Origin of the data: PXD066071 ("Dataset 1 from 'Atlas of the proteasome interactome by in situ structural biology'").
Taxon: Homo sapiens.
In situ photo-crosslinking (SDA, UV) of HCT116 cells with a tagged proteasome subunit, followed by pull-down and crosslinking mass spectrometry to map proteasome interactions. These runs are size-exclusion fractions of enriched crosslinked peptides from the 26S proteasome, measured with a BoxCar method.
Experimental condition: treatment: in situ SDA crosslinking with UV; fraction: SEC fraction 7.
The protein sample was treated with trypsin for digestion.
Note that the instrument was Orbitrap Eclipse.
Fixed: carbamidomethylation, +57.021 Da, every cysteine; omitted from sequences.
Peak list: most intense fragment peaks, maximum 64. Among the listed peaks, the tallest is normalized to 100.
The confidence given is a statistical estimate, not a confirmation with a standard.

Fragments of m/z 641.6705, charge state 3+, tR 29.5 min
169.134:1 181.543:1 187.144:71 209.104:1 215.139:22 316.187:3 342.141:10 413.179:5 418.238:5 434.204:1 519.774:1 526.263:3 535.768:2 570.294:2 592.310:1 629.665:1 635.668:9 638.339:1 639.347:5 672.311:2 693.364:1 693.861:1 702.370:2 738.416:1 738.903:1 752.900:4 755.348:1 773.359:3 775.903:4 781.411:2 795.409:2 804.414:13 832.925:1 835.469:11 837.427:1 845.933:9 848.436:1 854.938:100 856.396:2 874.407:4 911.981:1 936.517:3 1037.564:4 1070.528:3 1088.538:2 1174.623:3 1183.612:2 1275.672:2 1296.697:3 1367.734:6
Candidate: TITGFQTHTTPVLLAHGE
Est. probability: 0.99
Mods: none
Elemental formula: C86H135N23O27
Precursor error: -0.1 ppm
Bond coverage: 14 of 17
Source protein: 26S proteasome non-ATPase regulatory subunit 2 (PSMD2, Q13200)
Protein's organism: Homo sapiens
Observed mass: 1921.990 Da
Cleavage: one end was not made by the enzyme
Fragment annotation: {"342.141": "y3", "413.179": "y4", "526.263": "y5", "639.347": "y6", "738.416": "y7", "835.469": "y8", "418.238": "y8²⁺", "936.517": "y9", "1037.564": "y10", "1174.623": "y11", "1275.672": "y12", "638.339": "y12²⁺", "702.370": "y13²⁺", "775.903": "y14²⁺", "804.414": "y15²⁺", "854.938": "y16²⁺", "570.294": "y16³⁺", "215.139": "b2", "316.187": "b3", "1088.538": "b10", "693.364": "y13-H2O²⁺", "693.861": "y13-NH3²⁺", "795.409": "y15-H2O²⁺", "845.933": "y16-H2O²⁺", "1070.528": "b10-H2O", "535.768": "b10-H2O²⁺", "187.144": "a2", "635.668": "precursor-H2O³⁺", "209.104": "internal AH", "434.204": "internal TGFQ"}